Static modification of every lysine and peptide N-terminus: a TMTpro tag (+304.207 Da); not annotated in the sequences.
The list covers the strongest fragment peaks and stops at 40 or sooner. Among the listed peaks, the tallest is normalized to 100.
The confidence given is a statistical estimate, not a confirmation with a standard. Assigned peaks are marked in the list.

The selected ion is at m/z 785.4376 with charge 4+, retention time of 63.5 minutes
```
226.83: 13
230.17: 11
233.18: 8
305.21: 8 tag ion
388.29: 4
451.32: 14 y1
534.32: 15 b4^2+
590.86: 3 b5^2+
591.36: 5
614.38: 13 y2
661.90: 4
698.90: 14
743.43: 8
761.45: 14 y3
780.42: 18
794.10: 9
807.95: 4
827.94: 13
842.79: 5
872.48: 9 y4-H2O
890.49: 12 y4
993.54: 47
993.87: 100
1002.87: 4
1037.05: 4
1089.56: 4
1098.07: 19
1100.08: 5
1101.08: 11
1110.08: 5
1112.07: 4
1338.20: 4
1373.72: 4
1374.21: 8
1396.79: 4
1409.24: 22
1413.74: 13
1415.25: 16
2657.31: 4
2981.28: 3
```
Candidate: NKSEIKDDEYNEFYK
Confidence: good, 90%
Cleavages seen: 6 of 14
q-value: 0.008
Neutral mass: 3137.721 Da

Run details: Digested with trypsin. MS/MS acquired on Orbitrap Fusion Lumos.